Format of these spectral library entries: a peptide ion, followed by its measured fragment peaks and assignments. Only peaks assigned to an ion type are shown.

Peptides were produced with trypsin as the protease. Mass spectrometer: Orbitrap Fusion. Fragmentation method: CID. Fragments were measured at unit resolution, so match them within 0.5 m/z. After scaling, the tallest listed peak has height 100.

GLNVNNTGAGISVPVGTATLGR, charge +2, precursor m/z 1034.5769
446.43 2 y4
517.40 2 y5
675.40 10 y7
676.52 2 y7 isotope
696.36 4 b7-NH3
823.42 4 b9-H2O
841.42 2 b9
871.57 100 y9
872.55 29 y9 isotope
881.50 3 b10-NH3
970.59 6 y10
993.49 6 b11-H2O
994.56 9 b11-NH3
995.42 2 b11-NH3 isotope
1057.62 24 y11
1058.59 12 y11 isotope
1170.69 6 y12
1171.84 3 y12 isotope
1179.74 13 b13-H2O
1197.67 12 b13
1198.60 6 b13 isotope
1227.69 9 y13
1228.83 7 y13 isotope
1298.72 5 y14
1299.73 4 y14 isotope
1355.86 13 y15
1356.90 4 y15 isotope
1393.92 4 b15
1394.75 3 b15 isotope
1456.92 7 y16
1457.92 2 y16 isotope
1684.92 4 y18
1686.00 3 y18 isotope
P(correct): 99%

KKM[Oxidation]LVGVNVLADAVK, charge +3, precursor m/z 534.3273
317.20 8 y3
386.86 15 b7^2
432.40 6 y4
443.86 27 b8^2
493.42 38 y10^2 or b9^2
503.34 50 y5
504.29 13 y5 isotope
549.92 6 b10^2
585.58 4 b11^2
616.38 100 y6
617.43 28 y6 isotope
643.16 9 b12^2
715.52 24 y7
716.45 8 y7 isotope
728.09 8 b14^2 or y14-H2O^2
737.14 6 y14^2
772.55 15 b7
773.62 7 b7 isotope
829.53 20 y8
830.57 10 y8 isotope
886.49 5 b8
P(correct): 99%

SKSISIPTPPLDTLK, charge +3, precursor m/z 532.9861
361.24 12 y3
392.41 73 y7^2
407.69 30 b8^2
416.30 14 b4
485.29 11 b5-H2O
491.52 100 y9^2
598.39 12 b6-H2O
616.40 95 b6
617.34 40 b6 isotope
686.42 41 y6
687.39 22 y6 isotope
691.58 11 y13^2
783.52 21 y7
814.52 23 b8
815.53 14 b8 isotope
P(correct): 99%

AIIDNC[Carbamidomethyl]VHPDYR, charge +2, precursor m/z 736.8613
321.09 4 y2-NH3
338.17 100 y2
530.94 12 y8^2
550.31 99 y4
551.34 12 y4 isotope
588.40 15 y9^2
645.05 21 y10^2
687.29 51 y5 or b6
786.36 16 y6 or b7
895.48 10 a8
905.33 3 b8-H2O
906.51 3 b8-NH3
923.45 77 b8
924.41 31 b8 isotope
1060.52 5 y8
1061.43 3 y8 isotope
1118.53 4 b10-NH3
1135.56 45 b10
1136.58 17 b10 isotope
1175.52 9 y9
1176.48 3 y9 isotope
1298.60 3 b11
1299.55 3 b11 isotope
P(correct): 99%

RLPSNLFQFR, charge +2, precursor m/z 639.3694
568.44 12 b5
580.21 9 y4-NH3
597.48 10 y4
630.69 100 p-H2O^2
681.50 21 b6
828.53 21 b7
939.46 7 b8-NH3
956.50 13 b8
957.58 9 b8 isotope
1008.48 35 y8
1009.58 15 y8 isotope
1103.68 19 b9
1121.58 16 y9
1122.59 9 y9 isotope
P(correct): 99%

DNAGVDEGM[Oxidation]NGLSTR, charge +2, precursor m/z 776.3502
230.13 22 b2
358.04 32 b4
363.24 96 y3
440.21 25 b5-NH3
457.25 33 b5
476.31 47 y4
767.45 90 p-H2O^2
887.36 24 b9-H2O
980.55 73 y9
981.37 21 y9 isotope
1095.52 100 y10
1096.35 22 y10 isotope
1251.60 59 y12
P(correct): 99%